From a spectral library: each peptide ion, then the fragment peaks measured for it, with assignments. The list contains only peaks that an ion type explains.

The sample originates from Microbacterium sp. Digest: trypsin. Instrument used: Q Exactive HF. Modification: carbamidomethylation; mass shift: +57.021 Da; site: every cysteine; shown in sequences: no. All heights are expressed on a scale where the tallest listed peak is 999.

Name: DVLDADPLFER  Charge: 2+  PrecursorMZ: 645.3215
102.055 [23] E immonium, 120.081 [54] F immonium, 175.119 [146] y1, 183.149 [33] internal-PL-28, 187.108 [959] a2, 201.123 [79] internal-LD-28, 211.144 [31] internal-PL, 215.103 [521] b2,
229.118 [153] internal-LD, 300.156 [36] internal-LDA, 302.098 [36] internal-DAD, 304.162 [23] y2, 328.185 [45] b3, 415.183 [56] internal-LDAD, 434.205 [22] y3-17, 443.215 [27] b4,
451.230 [39] y3, 661.367 [999] y5, 776.393 [110] y6, 847.431 [182] y7, 962.460 [292] y8, 1075.543 [197] y9
Estimated probability: 99%

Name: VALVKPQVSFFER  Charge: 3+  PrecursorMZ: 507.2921
120.081 [63] F immonium, 143.118 [563] a2, 157.133 [138] internal-AL-28, 171.113 [330] b2, 175.119 [115] y1, 185.128 [217] internal-AL, 185.164 [146] internal-LV-28, 213.160 [17] internal-LV,
226.118 [104] y3^2, 228.170 [160] internal-VK, 284.196 [69] b3, 325.188 [22] internal-PQV, 451.230 [57] y3, 598.297 [49] y4, 685.330 [133] y5, 784.399 [126] y6,
912.456 [72] y7, 992.483 [20] y8-17, 1009.508 [999] y8, 1137.605 [84] y9
Estimated probability: 98%

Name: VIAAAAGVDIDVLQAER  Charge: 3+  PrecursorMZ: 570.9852
143.082 [255] internal-AA, 175.119 [999] y1, 185.165 [997] a2, 201.123 [257] internal-DI-28, 213.160 [601] b2, 214.119 [263] internal-AAA, 229.117 [203] internal-DI, 313.188 [202] internal-LQA,
375.198 [285] y3, 503.256 [606] y4, 554.332 [192] b7, 616.343 [822] y5, 715.409 [179] y6, 830.437 [807] y7, 943.528 [178] y8, 1058.550 [209] y9
Estimated probability: 99%